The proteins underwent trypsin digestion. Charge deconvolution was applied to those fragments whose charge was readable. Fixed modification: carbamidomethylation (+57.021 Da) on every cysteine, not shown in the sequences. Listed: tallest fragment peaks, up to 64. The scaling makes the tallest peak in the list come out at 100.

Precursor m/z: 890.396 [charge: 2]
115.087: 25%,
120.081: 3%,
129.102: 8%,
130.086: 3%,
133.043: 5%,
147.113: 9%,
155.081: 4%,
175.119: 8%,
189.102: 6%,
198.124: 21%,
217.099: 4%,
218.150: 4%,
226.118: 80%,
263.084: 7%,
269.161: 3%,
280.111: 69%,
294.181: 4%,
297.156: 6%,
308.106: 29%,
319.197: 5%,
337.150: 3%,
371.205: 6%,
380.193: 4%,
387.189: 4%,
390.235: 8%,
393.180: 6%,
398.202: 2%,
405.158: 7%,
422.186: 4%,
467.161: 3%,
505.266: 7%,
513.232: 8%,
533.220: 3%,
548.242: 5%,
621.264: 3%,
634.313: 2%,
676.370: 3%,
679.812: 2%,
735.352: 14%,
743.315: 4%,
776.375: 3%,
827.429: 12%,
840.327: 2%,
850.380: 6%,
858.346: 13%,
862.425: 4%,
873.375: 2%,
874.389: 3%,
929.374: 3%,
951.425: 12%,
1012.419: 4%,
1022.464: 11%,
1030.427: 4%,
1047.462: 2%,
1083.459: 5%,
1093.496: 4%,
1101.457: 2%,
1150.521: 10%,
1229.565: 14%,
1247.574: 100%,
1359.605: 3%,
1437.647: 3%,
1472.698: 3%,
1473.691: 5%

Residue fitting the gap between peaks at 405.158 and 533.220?
It works out to 128.062, which fits glutamine (Q) (residue mass 128.059).

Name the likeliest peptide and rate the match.
- CFPQPGAATDTEDATAK - confident

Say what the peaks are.
* 120.08 = imm F
* 129.10 = y1-H2O
* 130.09 = y1-NH3
* 133.04 = a1
* 147.11 = y1
* 155.08 = internal PG
* 198.12 = internal PQ-CO
* 218.15 = y2
* 226.12 = internal PQ
* 280.11 = a2
* 297.16 = internal PGAA
* 308.11 = b2
* 319.20 = y3
* 380.19 = internal PQPG
* 390.24 = y4
* 398.20 = internal PGAAT
* 405.16 = b3
* 505.27 = y5
* 513.23 = internal PGAATD
* 533.22 = b4
* 679.81 = y14-NH3++
* 735.35 = y7
* 850.38 = y8
* 951.43 = y9
* 1022.46 = y10
* 1093.50 = y11
* 1150.52 = y12
* 1229.57 = y13-H2O
* 1247.57 = y13
* 1472.70 = y15

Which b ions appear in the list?
b2, b3 and b4.

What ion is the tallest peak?
Peak m/z 1247.574 -> y13: the last 13 residues (PGAATDTEDATAK), charge 1+.